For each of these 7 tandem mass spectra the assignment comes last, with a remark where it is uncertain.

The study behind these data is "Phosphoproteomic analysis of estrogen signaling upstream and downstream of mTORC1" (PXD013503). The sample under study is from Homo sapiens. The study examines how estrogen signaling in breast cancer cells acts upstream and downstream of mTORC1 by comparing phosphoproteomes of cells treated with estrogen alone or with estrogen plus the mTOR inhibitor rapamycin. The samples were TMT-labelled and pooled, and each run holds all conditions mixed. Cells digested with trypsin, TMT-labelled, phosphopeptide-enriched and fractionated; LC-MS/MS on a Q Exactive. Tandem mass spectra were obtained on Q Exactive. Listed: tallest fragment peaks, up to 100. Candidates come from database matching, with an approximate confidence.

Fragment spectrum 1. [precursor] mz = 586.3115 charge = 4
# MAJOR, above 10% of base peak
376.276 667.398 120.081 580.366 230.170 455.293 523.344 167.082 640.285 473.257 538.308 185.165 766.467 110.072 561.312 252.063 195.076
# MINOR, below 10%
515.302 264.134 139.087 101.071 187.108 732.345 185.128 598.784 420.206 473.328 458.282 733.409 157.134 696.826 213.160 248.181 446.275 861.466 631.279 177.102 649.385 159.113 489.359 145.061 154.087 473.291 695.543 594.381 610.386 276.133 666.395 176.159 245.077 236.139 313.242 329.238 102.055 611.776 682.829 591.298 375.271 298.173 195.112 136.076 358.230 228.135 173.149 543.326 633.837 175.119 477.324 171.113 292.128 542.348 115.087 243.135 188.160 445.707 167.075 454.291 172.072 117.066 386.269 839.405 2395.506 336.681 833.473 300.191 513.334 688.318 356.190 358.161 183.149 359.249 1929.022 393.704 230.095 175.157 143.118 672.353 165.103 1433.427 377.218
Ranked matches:
  (+229.16)-RSPGGGS(+79.97)EANGLALVSGFK(+229.16), probability 0.65
  (+229.16)-RS(+79.97)PGGGSEANGLALVSGFK(+229.16), probability 0.35
Neutral mass: 2341.217 Da
Ions assigned, taking the likeliest candidate:
| m/z | ion |
|---|---|
| 102.055 | immonium E |
| 117.066 | internal-SG-CO |
| 120.081 | immonium F |
| 143.118 | internal-GL-CO |
| 145.061 | internal-SG |
| 157.134 | internal-LA-CO |
| 159.113 | internal-VS-CO |
| 171.113 | internal-GL |
| 172.072 | internal-NG |
| 185.128 | internal-LA |
| 185.165 | internal-LV-CO |
| 187.108 | internal-VS |
| 213.160 | internal-LV |
| 230.170 | cleaved tag |
| 292.128 | internal-SGF |
| 300.191 | internal-LVS |
| 356.190 | internal-ANGL |
| 359.249 | y1-NH3 |
| 376.276 | y1 |
| 386.269 | b1 |
| 445.707 | b7-H2O++ |
| 455.293 | b2-H2O |
| 523.344 | y2 |
| 580.366 | y3 |
| 591.298 | b11-H3PO4++ |
| 611.776 | b10++ |
| 631.279 | b11-H2O++ |
| 640.285 | b11++ |
| 649.385 | y4-H2O |
| 666.395 | b5-H2O |
| 667.398 | y4 |
| 688.318 | b12-NH3++ |
| 696.826 | b12++ |
| 732.345 | b13++ |
| 766.467 | y5 |
| 861.466 | b17-H3PO4++ |

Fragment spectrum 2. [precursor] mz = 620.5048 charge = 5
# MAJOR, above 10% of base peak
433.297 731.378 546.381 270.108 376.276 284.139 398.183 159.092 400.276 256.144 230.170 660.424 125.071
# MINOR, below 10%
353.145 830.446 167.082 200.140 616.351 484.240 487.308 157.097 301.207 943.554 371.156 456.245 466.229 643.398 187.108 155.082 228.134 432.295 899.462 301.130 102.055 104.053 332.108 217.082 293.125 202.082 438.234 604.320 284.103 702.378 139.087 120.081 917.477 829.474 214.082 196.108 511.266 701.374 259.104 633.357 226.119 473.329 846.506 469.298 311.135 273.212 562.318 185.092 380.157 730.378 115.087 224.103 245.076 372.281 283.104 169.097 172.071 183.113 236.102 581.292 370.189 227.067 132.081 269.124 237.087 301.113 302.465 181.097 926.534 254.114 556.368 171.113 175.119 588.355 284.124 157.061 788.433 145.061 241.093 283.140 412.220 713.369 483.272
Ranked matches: no confident match
Neutral mass: 3097.488 Da

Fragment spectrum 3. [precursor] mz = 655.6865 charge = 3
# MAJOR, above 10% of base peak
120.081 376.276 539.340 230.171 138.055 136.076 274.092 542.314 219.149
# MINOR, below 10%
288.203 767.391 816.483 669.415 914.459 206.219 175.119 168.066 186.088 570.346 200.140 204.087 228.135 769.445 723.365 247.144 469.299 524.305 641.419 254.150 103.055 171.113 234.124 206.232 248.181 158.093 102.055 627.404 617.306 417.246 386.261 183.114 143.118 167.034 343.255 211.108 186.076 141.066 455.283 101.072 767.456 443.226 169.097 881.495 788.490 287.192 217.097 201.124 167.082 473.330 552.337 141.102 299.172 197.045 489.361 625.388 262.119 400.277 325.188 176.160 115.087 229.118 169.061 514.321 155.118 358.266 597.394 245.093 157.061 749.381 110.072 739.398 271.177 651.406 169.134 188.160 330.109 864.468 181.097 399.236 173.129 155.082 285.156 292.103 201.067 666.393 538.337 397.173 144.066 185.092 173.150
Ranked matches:
  (+229.16)-LGS(+79.97)TVFVANLDYK(+229.16), probability 0.90
  (+229.16)-LGST(+79.97)VFVANLDYK(+229.16), probability 0.05
Intensity explained: 61%; Neutral mass: 1964.038 Da
Ions assigned, taking the likeliest candidate:
| m/z | ion |
|---|---|
| 120.081 | immonium F |
| 136.076 | immonium Y |
| 143.118 | internal-VA-CO |
| 158.093 | internal-AN-CO |
| 171.113 | internal-VA |
| 173.129 | internal-TV-CO |
| 183.114 | internal-TV-H2O |
| 186.088 | internal-AN |
| 200.140 | internal-NL-CO |
| 201.124 | internal-TV |
| 219.149 | internal-VF-CO |
| 228.135 | internal-NL |
| 229.118 | internal-LD |
| 230.171 | cleaved tag |
| 247.144 | internal-VF |
| 285.156 | internal-VAN |
| 299.172 | internal-ANL |
| 343.255 | b1 |
| 358.266 | y1-H2O |
| 376.276 | y1 |
| 400.277 | b2 |
| 417.246 | internal-VFVA |
| 469.299 | b3-H3PO4 |
| 539.340 | y2 |
| 570.346 | b4-H3PO4 |
| 669.415 | b5-H3PO4 |
| 739.398 | a5 |
| 749.381 | b5-H2O |
| 767.391 | b5 |
| 767.456 | y4 |
| 816.483 | b6-H3PO4 |
| 864.468 | y5-NH3 |
| 881.495 | y5 |
| 914.459 | b6 |

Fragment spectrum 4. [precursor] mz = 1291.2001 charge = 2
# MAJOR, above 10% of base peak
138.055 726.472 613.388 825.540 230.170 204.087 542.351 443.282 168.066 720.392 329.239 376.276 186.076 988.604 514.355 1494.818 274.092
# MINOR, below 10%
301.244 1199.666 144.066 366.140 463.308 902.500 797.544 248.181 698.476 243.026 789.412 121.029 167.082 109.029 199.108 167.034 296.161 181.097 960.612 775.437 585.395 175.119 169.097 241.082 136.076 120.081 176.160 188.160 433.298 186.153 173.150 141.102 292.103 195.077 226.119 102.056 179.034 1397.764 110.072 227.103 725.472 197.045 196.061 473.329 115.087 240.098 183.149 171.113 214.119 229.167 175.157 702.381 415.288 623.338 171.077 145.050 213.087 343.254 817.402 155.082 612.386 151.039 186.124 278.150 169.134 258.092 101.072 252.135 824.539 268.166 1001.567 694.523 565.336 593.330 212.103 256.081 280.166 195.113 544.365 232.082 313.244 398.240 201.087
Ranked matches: not identified
Neutral mass: 2580.386 Da

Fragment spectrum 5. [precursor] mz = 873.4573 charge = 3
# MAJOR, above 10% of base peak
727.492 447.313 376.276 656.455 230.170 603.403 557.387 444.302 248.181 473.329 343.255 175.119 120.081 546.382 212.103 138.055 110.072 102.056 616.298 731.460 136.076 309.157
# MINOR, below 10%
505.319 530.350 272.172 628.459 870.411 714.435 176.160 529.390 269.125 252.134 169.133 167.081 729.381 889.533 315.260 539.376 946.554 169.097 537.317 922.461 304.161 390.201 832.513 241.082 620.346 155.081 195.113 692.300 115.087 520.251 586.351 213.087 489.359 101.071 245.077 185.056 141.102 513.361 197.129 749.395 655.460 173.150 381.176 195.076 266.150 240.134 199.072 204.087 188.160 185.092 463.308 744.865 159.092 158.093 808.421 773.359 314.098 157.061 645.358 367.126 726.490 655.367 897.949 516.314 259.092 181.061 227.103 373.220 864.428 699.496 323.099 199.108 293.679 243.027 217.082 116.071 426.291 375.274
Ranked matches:
  (+229.16)-LTLVAPPGGPNGDS(+79.97)SGGTQGVAK(+229.16), probability 0.50
  (+229.16)-LTLVAPPGGPNGDSS(+79.97)GGTQGVAK(+229.16), probability 0.50
Neutral mass: 2617.350 Da
Ions assigned, taking the likeliest candidate:
| m/z | ion |
|---|---|
| 101.071 | immonium Q |
| 141.102 | internal-AP-CO |
| 155.081 | internal-PG |
| 169.097 | internal-AP |
| 195.113 | internal-PP |
| 212.103 | internal-PN |
| 230.170 | cleaved tag |
| 252.134 | internal-PPG |
| 266.150 | internal-APP |
| 269.125 | internal-GPN |
| 309.157 | internal-PPGG |
| 315.260 | a1 |
| 343.255 | b1 |
| 376.276 | y1 |
| 426.291 | b2-H2O |
| 444.302 | b2 |
| 447.313 | y2 |
| 520.251 | internal-PPGGPN |
| 529.390 | a3 |
| 539.376 | b3-H2O |
| 546.382 | y3 |
| 557.387 | b3 |
| 603.403 | y4 |
| 628.459 | a4 |
| 656.455 | b4 |
| 699.496 | a5 |
| 714.435 | y5-NH3 |
| 727.492 | b5 |
| 731.460 | y5 |
| 832.513 | y6 |
| 889.533 | y7 |
| 946.554 | y8 |

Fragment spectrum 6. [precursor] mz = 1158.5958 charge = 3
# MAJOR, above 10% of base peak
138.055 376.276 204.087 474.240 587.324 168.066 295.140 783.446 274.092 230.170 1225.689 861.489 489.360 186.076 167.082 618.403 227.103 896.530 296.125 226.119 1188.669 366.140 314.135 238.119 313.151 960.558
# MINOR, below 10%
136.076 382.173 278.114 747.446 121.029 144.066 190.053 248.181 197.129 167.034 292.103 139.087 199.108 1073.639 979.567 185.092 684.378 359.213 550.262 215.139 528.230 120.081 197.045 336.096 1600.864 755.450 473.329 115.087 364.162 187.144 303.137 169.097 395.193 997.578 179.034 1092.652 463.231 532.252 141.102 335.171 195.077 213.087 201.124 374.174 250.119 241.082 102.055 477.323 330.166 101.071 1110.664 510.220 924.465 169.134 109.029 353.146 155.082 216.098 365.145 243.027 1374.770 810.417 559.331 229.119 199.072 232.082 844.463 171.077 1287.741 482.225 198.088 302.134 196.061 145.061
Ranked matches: no peptide assigned
Neutral mass: 3472.766 Da

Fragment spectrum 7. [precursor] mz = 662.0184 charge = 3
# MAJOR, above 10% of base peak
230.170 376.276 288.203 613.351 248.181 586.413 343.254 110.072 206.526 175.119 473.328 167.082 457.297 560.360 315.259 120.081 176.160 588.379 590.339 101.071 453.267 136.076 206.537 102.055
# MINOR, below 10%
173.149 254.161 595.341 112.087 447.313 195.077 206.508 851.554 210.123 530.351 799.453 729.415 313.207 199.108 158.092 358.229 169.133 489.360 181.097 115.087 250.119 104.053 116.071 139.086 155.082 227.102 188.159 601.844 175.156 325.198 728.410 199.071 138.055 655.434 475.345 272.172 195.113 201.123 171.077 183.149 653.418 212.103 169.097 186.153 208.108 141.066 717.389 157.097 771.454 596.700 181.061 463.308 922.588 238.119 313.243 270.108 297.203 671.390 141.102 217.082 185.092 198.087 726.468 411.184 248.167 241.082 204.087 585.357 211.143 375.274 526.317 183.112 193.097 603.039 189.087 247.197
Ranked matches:
  (+229.16)-LNSS(+79.97)PRAPVS(+79.97)PLK(+229.16), probability 0.90
  (+229.16)-LNS(+79.97)SPRAPVS(+79.97)PLK(+229.16), probability 0.05
Intensity explained: 38%; Neutral mass: 1983.033 Da
Ions assigned, taking the likeliest candidate:
| m/z | ion |
|---|---|
| 112.087 | immonium R-NH3 |
| 230.170 | cleaved tag |
| 315.259 | a1 |
| 325.198 | internal-PRA |
| 343.254 | b1 |
| 376.276 | y1 |
| 457.297 | b2 |
| 489.360 | y2 |
| 526.317 | b3-H2O |
| 586.413 | y3 |
| 588.379 | y9-H3PO4++ |
| 613.351 | b4-H3PO4 |
| 655.434 | y4-H3PO4 |
| 851.554 | y6-H3PO4 |
| 922.588 | y7-H3PO4 |